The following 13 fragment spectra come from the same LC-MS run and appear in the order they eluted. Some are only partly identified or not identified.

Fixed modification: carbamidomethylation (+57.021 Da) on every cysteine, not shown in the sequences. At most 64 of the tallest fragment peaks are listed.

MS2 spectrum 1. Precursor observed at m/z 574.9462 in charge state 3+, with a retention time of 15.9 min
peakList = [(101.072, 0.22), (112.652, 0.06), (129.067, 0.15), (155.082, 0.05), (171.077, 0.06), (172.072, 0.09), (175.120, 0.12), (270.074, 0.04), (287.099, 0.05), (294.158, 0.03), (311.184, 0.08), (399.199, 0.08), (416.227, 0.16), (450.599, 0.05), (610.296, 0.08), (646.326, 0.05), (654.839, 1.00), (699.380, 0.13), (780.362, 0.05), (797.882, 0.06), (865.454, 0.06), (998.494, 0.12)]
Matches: {"GANGDPGRP(ox)GEP(ox)GLP(ox)GAR": 0.35, "GANGDP(ox)GRPGEP(ox)GLP(ox)GAR": 0.05}
The doubt is over which residue is modified.
Precursor neutral mass: 1721.817 Da
Peak assignments for the first candidate:
- y1, 175.120
- y4, 416.227
- y7, 699.380
- y10, 998.494
- y13++, 654.839
- y16++, 797.882
- b2, 129.067
- y4-NH3, 399.199
- y13-NH3++, 646.326
- a2, 101.072
- internal PG, 155.082
- internal P(ox)G, 171.077
- internal NG, 172.072
- internal NGD, 287.099
- internal PGR, 311.184
- internal PGRP(ox)GE, 610.296

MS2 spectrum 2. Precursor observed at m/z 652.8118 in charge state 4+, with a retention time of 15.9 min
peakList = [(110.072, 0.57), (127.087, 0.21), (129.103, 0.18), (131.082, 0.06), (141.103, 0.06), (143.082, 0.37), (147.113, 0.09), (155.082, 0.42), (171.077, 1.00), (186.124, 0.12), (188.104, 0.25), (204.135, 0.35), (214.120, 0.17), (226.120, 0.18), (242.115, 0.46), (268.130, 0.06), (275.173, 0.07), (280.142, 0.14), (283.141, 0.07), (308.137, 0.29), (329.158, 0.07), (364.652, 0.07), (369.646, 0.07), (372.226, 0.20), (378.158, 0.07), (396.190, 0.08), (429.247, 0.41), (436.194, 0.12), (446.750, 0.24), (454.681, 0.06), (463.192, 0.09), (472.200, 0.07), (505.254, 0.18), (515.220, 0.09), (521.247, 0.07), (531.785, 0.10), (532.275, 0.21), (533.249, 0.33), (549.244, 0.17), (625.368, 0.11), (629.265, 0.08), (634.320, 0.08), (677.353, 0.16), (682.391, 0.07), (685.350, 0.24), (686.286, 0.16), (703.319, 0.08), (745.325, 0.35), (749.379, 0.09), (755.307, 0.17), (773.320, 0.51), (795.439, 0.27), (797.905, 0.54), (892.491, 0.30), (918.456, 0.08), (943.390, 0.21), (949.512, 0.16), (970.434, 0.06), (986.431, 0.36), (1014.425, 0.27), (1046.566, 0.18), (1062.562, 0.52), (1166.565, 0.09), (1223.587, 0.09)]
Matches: {"GDRGENGSP(ox)GAPGAP(ox)GHP(ox)GPP(ox)GPVGPAGK": 0.65, "GDRGENGSP(ox)GAP(ox)GAPGHP(ox)GPP(ox)GPVGPAGK": 0.10}
The doubt is over which residue is modified.
Precursor neutral mass: 2607.218 Da
Peak assignments for the first candidate:
- y1, 147.113
- y2, 204.135
- y3, 275.173
- y4, 372.226
- y5, 429.247
- y7, 625.368
- y8, 682.391
- y9, 795.439
- y10, 892.491
- y10++, 446.750
- y11, 949.512
- y12, 1062.562
- y12++, 531.785
- y15++, 685.350
- y17++, 749.379
- y18++, 797.905
- y18+++, 532.275
- y21++, 918.456
- b3, 329.158
- b5, 515.220
- b6, 629.265
- b7, 686.286
- b8, 773.320
- b10, 943.390
- b10++, 472.200
- b11, 1014.425
- y1-H2O, 129.103
- y2-H2O, 186.124
- b8-H2O, 755.307
- b8-H2O++, 378.158
- b10-H2O++, 463.192
- a8, 745.325
- a11, 986.431
- internal PG-CO, 127.087
- internal P(ox)G-CO, 143.082
- internal PG, 155.082
- internal P(ox)G, 171.077
- internal GAP, 226.120
- internal P(ox)GA, 242.115
- internal P(ox)GP, 268.130
- internal GAPG, 283.141
- internal P(ox)GH, 308.137
- internal P(ox)GAPG, 396.190
- internal PGAP(ox)GH, 533.249
- imm. H, 110.072

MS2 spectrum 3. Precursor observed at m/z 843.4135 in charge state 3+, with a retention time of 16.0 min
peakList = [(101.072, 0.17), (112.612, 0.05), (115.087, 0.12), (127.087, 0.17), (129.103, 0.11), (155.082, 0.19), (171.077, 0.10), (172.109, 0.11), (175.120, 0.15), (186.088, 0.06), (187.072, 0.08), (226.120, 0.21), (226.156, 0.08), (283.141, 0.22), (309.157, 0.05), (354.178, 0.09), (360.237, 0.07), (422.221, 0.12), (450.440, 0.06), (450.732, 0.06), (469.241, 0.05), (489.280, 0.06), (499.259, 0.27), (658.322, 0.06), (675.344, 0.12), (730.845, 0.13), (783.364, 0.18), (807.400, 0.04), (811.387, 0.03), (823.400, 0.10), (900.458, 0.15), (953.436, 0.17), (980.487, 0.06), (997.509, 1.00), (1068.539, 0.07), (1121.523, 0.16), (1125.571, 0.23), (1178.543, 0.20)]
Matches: {"GEQGPKGEP(ox)GPAGPQGAPGPAGEEGKR": 0.70}
Precursor neutral mass: 2527.219 Da
Peak assignments:
- y1, 175.120
- y3, 360.237
- y4, 489.280
- y6, 675.344
- y8++, 422.221
- y9, 900.458
- y9++, 450.732
- y10, 997.509
- y10++, 499.259
- y11, 1068.539
- y12, 1125.571
- b2, 187.072
- b8, 783.364
- b10, 953.436
- b12, 1121.523
- b13, 1178.543
- b16++, 730.845
- y3-NH3++, 172.109
- y6-NH3, 658.322
- y10-NH3, 980.487
- internal GP-CO, 127.087
- internal GP, 155.082
- internal P(ox)G, 171.077
- internal QG, 186.088
- internal PQ, 226.120
- internal PK, 226.156
- internal QGP, 283.141
- internal AGPQ, 354.178
- imm. Q, 101.072

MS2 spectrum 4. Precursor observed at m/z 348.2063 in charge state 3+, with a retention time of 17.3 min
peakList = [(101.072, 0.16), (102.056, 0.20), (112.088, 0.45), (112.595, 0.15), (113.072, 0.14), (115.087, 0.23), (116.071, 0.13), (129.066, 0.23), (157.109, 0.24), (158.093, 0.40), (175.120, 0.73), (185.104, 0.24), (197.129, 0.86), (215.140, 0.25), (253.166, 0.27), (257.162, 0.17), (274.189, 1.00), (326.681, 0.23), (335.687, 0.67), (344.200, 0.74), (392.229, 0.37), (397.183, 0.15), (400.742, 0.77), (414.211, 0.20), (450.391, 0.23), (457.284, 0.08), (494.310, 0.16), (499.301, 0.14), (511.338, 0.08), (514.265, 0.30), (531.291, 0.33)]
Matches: {"ELLRQQ(deam)VR": 0.75, "ELLRQ(deam)QVR": 0.25}
The doubt is over which residue is modified.
Protein: Cartilage oligomeric matrix protein (COMP, P49747)
Protein positions: 50-57
Species: Homo sapiens
Precursor neutral mass: 1041.597 Da
Peak assignments for the first candidate:
- y1, 175.120
- y2, 274.189
- y4, 531.291
- y5++, 344.200
- y6++, 400.742
- y7++, 457.284
- y1-H2O, 157.109
- y1-NH3, 158.093
- y2-NH3, 257.162
- y4-NH3, 514.265
- y5-NH3++, 335.687
- y6-NH3++, 392.229
- b4-H2O, 494.310
- a1, 102.056
- a2, 215.140
- internal RQQ(deam), 414.211
- internal LLRQ, 511.338
- imm. Q, 101.072
- imm. R-NH3, 112.088

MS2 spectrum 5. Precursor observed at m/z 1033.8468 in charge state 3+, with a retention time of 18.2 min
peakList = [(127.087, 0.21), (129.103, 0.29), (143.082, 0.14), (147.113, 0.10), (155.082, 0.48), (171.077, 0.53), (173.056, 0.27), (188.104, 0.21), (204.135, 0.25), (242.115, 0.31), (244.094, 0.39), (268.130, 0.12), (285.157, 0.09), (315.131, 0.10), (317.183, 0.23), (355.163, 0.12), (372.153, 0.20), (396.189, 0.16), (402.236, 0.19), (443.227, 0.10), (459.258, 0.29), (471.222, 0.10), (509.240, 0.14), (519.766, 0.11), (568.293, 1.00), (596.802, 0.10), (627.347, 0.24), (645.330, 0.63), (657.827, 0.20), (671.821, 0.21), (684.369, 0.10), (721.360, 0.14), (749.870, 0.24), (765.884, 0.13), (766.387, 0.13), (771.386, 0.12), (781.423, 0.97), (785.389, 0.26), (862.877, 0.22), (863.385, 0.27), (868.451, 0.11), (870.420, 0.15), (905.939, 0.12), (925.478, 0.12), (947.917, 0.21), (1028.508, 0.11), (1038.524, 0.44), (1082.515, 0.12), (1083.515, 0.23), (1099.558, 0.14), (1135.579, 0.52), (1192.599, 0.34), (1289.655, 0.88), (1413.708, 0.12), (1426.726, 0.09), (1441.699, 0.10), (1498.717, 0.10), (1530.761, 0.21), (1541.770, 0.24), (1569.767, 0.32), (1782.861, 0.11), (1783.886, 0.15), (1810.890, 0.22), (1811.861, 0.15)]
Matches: {"DGAAGVKGDRGETGAVGAP(ox)GAPGPP(ox)GSPGPAGPTGK": 0.75}
Precursor neutral mass: 3098.519 Da
Peak assignments:
- y1, 147.113
- y2, 204.135
- y4, 402.236
- y5, 459.258
- y7, 627.347
- y8, 684.369
- y9, 781.423
- y10, 868.451
- y11, 925.478
- y12, 1038.524
- y12++, 519.766
- y13, 1135.579
- y13++, 568.293
- y14, 1192.599
- y14++, 596.802
- y15, 1289.655
- y15++, 645.330
- y18, 1530.761
- y18++, 765.884
- b2, 173.056
- b3, 244.094
- b4, 315.131
- b5, 372.153
- b6, 471.222
- b15++, 671.821
- b16, 1441.699
- b16++, 721.360
- b17, 1498.717
- b17++, 749.870
- b18, 1569.767
- b18++, 785.389
- b20++, 870.420
- b21, 1810.890
- b21++, 905.939
- y1-H2O, 129.103
- a6, 443.227
- a16, 1413.708
- a18, 1541.770
- internal PG-CO, 127.087
- internal AA, 143.082
- internal PG, 155.082
- internal P(ox)G, 171.077
- internal GAP(ox), 242.115
- internal GPP(ox), 268.130
- internal GAVG, 285.157
- internal PP(ox)GS, 355.163
- internal P(ox)GAPG, 396.189
- internal PGPP(ox)GS, 509.240
- y18++ 13C, 766.387

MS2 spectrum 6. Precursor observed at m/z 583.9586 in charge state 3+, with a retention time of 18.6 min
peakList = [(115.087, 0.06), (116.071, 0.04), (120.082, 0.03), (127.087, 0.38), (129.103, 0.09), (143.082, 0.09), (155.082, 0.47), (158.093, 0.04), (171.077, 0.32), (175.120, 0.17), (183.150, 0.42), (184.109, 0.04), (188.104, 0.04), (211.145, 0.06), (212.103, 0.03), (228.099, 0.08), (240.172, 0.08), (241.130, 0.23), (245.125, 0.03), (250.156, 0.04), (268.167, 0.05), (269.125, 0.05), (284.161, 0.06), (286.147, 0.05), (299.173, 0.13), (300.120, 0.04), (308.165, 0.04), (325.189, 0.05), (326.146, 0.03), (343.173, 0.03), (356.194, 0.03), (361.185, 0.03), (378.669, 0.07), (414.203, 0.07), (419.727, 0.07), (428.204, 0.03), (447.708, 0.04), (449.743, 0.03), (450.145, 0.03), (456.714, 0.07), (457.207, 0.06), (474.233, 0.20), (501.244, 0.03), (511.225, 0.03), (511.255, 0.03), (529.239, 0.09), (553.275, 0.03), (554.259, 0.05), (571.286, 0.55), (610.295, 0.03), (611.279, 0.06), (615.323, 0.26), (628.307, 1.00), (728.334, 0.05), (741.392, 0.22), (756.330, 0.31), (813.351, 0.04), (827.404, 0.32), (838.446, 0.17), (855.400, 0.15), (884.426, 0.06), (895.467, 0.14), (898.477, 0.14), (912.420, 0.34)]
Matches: {"GARGEP(ox)GP(ox)TGPLGPP(ox)GER": 0.30, "GARGEP(ox)GP(ox)TGLPGPP(ox)GER": 0.05}
The order of two neighbouring residues is in doubt.
Precursor neutral mass: 1748.854 Da
Peak assignments for the first candidate:
- y1, 175.120
- y3, 361.185
- y4, 474.233
- y5, 571.286
- y5++, 286.147
- y6, 628.307
- y7, 741.392
- y8, 838.446
- y8++, 419.727
- y9, 895.467
- b9, 855.400
- b9++, 428.204
- b10, 912.420
- b10++, 456.714
- y1-NH3, 158.093
- y3-H2O, 343.173
- y4-NH3, 457.207
- y5-H2O, 553.275
- y5-NH3, 554.259
- y6-H2O, 610.295
- y6-NH3, 611.279
- b10-H2O++, 447.708
- a9, 827.404
- a10, 884.426
- internal GP-CO, 127.087
- internal P(ox)G-CO, 143.082
- internal GP, 155.082
- internal P(ox)G, 171.077
- internal PL-CO, 183.150
- internal PL, 211.145
- internal GPL, 268.167
- internal GEP(ox), 300.120
- internal GPLG, 325.189

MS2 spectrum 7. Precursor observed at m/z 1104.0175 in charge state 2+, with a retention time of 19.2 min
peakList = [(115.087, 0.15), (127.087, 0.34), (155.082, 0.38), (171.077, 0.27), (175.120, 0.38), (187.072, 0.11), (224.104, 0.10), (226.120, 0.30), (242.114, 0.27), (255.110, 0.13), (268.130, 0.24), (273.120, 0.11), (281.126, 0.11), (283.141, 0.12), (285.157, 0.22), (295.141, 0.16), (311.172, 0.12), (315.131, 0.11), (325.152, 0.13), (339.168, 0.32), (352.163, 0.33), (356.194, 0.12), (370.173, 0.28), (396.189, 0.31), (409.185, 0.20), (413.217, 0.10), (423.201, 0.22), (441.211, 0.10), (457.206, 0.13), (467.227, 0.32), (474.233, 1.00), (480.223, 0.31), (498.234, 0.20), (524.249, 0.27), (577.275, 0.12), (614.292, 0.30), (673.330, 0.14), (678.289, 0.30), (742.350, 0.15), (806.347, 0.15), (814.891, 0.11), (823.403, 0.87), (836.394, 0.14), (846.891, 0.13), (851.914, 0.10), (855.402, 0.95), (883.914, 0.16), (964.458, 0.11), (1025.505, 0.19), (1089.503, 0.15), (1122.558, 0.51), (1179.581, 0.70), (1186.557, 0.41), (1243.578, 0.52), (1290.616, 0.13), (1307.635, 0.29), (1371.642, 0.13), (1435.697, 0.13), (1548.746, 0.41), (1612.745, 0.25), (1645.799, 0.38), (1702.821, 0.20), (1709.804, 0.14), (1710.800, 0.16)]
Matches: {"GASGPAGPP(ox)GAQGPP(ox)GLQGM(ox)P(ox)GER": 0.70}
Precursor neutral mass: 2206.020 Da
Peak assignments:
- y1, 175.120
- y4, 474.233
- y6, 678.289
- y7, 806.347
- y10, 1089.503
- y11, 1186.557
- y12, 1243.578
- y13, 1371.642
- y16, 1612.745
- y17, 1709.804
- y17++, 855.402
- y18++, 883.914
- b4, 273.120
- b5, 370.173
- b6, 441.211
- b7, 498.234
- b11, 836.394
- b12, 964.458
- y4-NH3, 457.206
- y6-CH4SO, 614.292
- y7-CH4SO, 742.350
- y10-CH4SO, 1025.505
- y11-CH4SO, 1122.558
- y12-CH4SO, 1179.581
- y13-CH4SO, 1307.635
- y15-CH4SO, 1435.697
- y16-CH4SO, 1548.746
- y17-CH4SO, 1645.799
- y17-CH4SO++, 823.403
- y17-NH3++, 846.891
- y18-CH4SO, 1702.821
- y18-CH4SO++, 851.914
- b4-H2O, 255.110
- b5-H2O, 352.163
- b6-H2O, 423.201
- b7-H2O, 480.223
- b8-H2O, 577.275
- a6, 413.217
- internal GP-CO, 127.087
- internal GP, 155.082
- internal P(ox)G, 171.077
- internal GE, 187.072
- internal SGP-H2O, 224.104
- internal GPA, 226.120
- internal SGP, 242.114
- internal GPP(ox), 268.130
- internal QGP, 283.141
- internal GPP(ox)G, 325.152
- internal AGPP(ox), 339.168
- internal GLQG, 356.194
- internal QGPP(ox), 396.189
- internal PP(ox)GAQ, 467.227
- internal PP(ox)GAQG, 524.249
- y17 13C, 1710.800

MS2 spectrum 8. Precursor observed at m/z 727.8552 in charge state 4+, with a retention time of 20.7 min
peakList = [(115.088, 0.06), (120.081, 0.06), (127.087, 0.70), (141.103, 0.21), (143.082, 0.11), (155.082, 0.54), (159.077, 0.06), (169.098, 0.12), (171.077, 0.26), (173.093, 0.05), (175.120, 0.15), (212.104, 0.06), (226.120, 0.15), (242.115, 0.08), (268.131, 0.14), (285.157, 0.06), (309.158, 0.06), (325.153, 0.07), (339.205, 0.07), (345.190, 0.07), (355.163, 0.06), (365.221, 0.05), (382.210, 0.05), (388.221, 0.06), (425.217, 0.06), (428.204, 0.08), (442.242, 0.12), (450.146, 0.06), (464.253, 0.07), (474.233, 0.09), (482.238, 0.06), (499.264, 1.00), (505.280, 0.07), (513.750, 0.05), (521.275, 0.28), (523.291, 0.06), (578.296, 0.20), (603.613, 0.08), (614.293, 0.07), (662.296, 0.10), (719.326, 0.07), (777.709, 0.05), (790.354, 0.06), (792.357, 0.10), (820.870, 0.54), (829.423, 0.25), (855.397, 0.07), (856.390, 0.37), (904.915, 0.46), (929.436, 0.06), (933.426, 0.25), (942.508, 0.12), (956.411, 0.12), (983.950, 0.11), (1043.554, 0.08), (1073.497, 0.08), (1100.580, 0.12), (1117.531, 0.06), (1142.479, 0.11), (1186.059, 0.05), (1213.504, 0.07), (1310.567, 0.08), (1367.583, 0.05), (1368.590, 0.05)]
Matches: {"GPP(ox)GPVGPPGLTGPAGEP(ox)GREGSP(ox)GADGPP(ox)GR": 0.65, "GP(ox)PGPVGPPGLTGPAGEP(ox)GREGSP(ox)GADGPP(ox)GR": 0.05}
The doubt is over which residue is modified.
Precursor neutral mass: 2907.392 Da
Peak assignments for the first candidate:
- y1, 175.120
- y3, 345.190
- y4, 442.242
- y5, 499.264
- y6, 614.293
- y9, 855.397
- y9++, 428.204
- y16++, 792.357
- y17++, 820.870
- y18++, 856.390
- y19++, 904.915
- y19+++, 603.613
- y20++, 933.426
- y21++, 983.950
- y24++, 1117.531
- y25+++, 777.709
- b2, 155.082
- b3, 268.131
- b4, 325.153
- b6, 521.275
- b7, 578.296
- b10, 829.423
- b11, 942.508
- b12, 1043.554
- b13, 1100.580
- y4-NH3, 425.217
- y5-NH3, 482.238
- y15-NH3++, 719.326
- y26-NH3++, 1186.059
- a2, 127.087
- internal PA-CO, 141.103
- internal P(ox)G-CO, 143.082
- internal TG, 159.077
- internal PA, 169.098
- internal P(ox)G, 171.077
- internal GPA, 226.120
- internal P(ox)GA, 242.115
- internal GPPG, 309.158
- internal PAGE, 355.163
- internal PPGL, 365.221
- internal PP(ox)GPV, 464.253
- internal PVGPPG, 505.280
- internal PPGLTG, 523.291

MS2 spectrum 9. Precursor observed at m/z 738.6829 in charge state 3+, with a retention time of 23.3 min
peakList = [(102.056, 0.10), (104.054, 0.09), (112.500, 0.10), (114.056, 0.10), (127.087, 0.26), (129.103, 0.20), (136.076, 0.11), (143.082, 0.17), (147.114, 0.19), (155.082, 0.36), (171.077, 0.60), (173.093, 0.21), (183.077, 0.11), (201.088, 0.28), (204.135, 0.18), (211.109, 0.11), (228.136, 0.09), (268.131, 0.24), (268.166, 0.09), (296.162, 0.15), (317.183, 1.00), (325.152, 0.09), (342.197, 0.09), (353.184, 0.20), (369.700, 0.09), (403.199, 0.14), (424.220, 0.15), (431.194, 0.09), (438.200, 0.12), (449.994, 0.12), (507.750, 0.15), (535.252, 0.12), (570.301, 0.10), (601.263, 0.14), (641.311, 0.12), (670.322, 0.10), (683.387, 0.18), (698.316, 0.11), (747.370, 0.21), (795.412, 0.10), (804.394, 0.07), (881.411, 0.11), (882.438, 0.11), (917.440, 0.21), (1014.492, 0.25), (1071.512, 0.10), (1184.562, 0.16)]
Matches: {"EALGAVGM(ox)MGPP(ox)GPP(ox)GPP(ox)GYP(ox)GK": 0.35, "EALGAVGMM(ox)GPP(ox)GPP(ox)GPP(ox)GYP(ox)GK": 0.30}
The doubt is over which residue is modified.
Precursor neutral mass: 2213.027 Da
Peak assignments for the first candidate:
- y1, 147.114
- y2, 204.135
- y3, 317.183
- y7, 747.370
- y8, 804.394
- y9, 917.440
- y10, 1014.492
- y10++, 507.750
- y11, 1071.512
- y12, 1184.562
- y13++, 641.311
- b2, 201.088
- y1-H2O, 129.103
- b2-H2O, 183.077
- b3-H2O, 296.162
- b4-H2O, 353.184
- b5-H2O, 424.220
- a1, 102.056
- a2, 173.093
- internal GP-CO, 127.087
- internal P(ox)G-CO, 143.082
- internal GP, 155.082
- internal P(ox)G, 171.077
- internal PP(ox), 211.109
- internal GAV, 228.136
- internal GPP(ox), 268.131
- internal GPP(ox)G, 325.152
- internal PP(ox)GY, 431.194
- internal P(ox)GPP(ox)G, 438.200
- internal PP(ox)GPP(ox)G, 535.252
- internal P(ox)GPP(ox)GY, 601.263
- imm. M, 104.054
- imm. Y, 136.076

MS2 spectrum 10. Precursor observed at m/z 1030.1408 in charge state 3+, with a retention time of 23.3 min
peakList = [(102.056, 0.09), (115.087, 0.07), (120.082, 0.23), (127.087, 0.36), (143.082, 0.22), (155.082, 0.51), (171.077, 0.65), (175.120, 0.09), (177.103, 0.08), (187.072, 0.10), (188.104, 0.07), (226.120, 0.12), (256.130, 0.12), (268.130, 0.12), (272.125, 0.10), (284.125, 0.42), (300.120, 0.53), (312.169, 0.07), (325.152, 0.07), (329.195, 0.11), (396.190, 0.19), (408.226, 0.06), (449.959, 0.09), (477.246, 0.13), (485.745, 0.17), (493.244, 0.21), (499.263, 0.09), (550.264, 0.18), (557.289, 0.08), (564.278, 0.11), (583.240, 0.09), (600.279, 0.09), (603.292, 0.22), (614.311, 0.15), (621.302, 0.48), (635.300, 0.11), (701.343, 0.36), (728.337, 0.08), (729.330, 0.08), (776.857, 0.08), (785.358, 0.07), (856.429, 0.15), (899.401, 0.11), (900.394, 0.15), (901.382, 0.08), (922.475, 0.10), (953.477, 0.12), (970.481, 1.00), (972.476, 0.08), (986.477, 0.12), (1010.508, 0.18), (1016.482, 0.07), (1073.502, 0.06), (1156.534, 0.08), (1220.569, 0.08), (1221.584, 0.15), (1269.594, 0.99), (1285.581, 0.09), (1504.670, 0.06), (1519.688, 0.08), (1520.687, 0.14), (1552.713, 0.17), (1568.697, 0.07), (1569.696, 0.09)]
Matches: no reliable match
Precursor neutral mass: 3087.401 Da

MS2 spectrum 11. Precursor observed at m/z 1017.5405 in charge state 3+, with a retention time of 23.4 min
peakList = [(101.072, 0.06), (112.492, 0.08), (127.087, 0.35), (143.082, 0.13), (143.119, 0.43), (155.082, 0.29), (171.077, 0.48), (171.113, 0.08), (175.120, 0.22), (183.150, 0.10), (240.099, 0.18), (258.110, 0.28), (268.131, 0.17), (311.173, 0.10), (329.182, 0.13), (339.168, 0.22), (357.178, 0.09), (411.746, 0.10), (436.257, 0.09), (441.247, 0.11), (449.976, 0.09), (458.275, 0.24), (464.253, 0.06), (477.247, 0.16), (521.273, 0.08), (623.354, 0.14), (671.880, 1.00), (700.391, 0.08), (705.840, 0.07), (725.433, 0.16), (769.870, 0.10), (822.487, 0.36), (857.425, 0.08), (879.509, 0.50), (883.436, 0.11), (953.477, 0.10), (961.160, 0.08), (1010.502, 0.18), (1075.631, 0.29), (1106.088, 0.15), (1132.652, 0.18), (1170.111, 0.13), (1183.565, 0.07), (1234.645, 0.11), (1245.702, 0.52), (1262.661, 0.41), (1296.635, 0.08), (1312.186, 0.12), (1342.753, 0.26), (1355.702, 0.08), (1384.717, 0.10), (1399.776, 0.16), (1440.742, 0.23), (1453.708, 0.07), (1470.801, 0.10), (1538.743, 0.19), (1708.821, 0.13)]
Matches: {"GLP(ox)GSVGQQGRP(ox)GATGQAGPP(ox)GPVGPPGLP(ox)GLR": 0.70}
Precursor neutral mass: 3049.600 Da
Peak assignments:
- y1, 175.120
- y4, 458.275
- y7, 725.433
- y8, 822.487
- y8++, 411.746
- y9, 879.509
- y11, 1075.631
- y12, 1132.652
- y13, 1245.702
- y13++, 623.354
- y14, 1342.753
- y14++, 671.880
- y15, 1399.776
- y15++, 700.391
- y16, 1470.801
- y24++, 1106.088
- y25++, 1170.111
- y27++, 1262.661
- y28++, 1312.186
- y29++, 1355.702
- y31++, 1440.742
- b2, 171.113
- y4-NH3, 441.247
- a2, 143.119
- internal GP-CO, 127.087
- internal P(ox)G-CO, 143.082
- internal GP, 155.082
- internal P(ox)G, 171.077
- internal P(ox)GS-H2O, 240.099
- internal P(ox)GS, 258.110
- internal GPP(ox), 268.131
- internal GPVG, 311.173
- internal AGPP(ox), 339.168
- internal P(ox)GSV, 357.178
- internal PP(ox)GPV, 464.253
- internal PP(ox)GPVG, 521.273
- imm. Q, 101.072

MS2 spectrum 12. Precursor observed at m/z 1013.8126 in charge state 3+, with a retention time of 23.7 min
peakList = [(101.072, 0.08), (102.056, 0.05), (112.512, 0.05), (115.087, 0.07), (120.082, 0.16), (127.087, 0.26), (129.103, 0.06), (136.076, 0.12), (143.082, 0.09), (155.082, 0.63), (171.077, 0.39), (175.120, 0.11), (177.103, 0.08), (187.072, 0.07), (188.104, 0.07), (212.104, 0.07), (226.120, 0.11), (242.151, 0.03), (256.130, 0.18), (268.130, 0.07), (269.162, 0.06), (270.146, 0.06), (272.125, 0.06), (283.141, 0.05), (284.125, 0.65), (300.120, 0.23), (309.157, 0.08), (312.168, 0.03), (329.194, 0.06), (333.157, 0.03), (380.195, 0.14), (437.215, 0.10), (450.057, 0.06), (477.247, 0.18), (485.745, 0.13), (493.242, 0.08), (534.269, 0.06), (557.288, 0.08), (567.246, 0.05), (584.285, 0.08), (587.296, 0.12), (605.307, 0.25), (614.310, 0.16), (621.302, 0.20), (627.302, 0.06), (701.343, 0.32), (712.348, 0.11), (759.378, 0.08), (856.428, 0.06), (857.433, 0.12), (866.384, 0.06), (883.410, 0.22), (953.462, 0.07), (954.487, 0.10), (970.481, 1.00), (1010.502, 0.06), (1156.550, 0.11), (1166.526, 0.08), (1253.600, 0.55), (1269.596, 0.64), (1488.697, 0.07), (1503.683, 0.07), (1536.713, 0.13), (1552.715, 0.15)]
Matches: {"GPPGPAGAPGPQGFQGNP(ox)GEPGEP(ox)GVSGPMGPR": 0.50}
Precursor neutral mass: 3038.416 Da
Peak assignments:
- y1, 175.120
- y3, 329.194
- y5, 557.288
- y6, 614.310
- y7, 701.343
- y9, 857.433
- y10, 970.481
- y10++, 485.745
- y12, 1156.550
- y13, 1253.600
- y13++, 627.302
- y16, 1552.715
- b2, 155.082
- b4, 309.157
- b6, 477.247
- b7, 534.269
- b8, 605.307
- b10, 759.378
- b11, 856.428
- y3-NH3, 312.168
- y10-NH3, 953.462
- b8-H2O, 587.296
- a2, 127.087
- internal P(ox)G-CO, 143.082
- internal P(ox)G, 171.077
- internal GE, 187.072
- internal PQ, 226.120
- internal P(ox)GV, 270.146
- internal GPQ, 283.141
- internal GEP, 284.125
- internal P(ox)GE, 300.120
- internal QGF, 333.157
- internal PGPQ, 380.195
- internal PGPQG, 437.215
- internal PGPQGF, 584.285
- imm. Q, 101.072
- imm. E, 102.056
- imm. F, 120.082

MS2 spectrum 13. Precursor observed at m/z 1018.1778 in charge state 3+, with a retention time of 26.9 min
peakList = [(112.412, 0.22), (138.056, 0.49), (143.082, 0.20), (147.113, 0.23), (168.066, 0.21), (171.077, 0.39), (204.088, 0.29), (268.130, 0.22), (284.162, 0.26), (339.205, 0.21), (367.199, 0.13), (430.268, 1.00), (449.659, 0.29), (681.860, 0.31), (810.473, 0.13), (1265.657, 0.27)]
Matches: {"GIP(ox)GP(ox)VGEQGLPGAAGQDGPPGPM(ox)GPP(ox)GLP(ox)GLK": 0.15, "GIP(ox)GPVGEQGLP(ox)GAAGQDGPPGPM(ox)GP(ox)PGLP(ox)GLK": 0.15, "GIP(ox)GP(ox)VGEQGLPGAAGQDGPP(ox)GPMGP(ox)PGLP(ox)GLK": 0.10}
The doubt is over which residue is modified.
Precursor neutral mass: 3051.512 Da
Peak assignments for the first candidate:
- y1, 147.113
- y4, 430.268
- y8, 810.473
- y13, 1265.657
- y14++, 681.860
- b3, 284.162
- internal AA, 143.082
- internal P(ox)G, 171.077
- internal GPP(ox), 268.130
- internal LPGA, 339.205

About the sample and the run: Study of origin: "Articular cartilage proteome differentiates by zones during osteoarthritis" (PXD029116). Species of origin: Homo sapiens. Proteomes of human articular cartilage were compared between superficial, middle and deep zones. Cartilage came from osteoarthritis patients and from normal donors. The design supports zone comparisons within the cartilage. Conditions of this sample: material: articular cartilage; extract: middle zone. The proteins underwent trypsin digestion. Spectrometer: Q Exactive.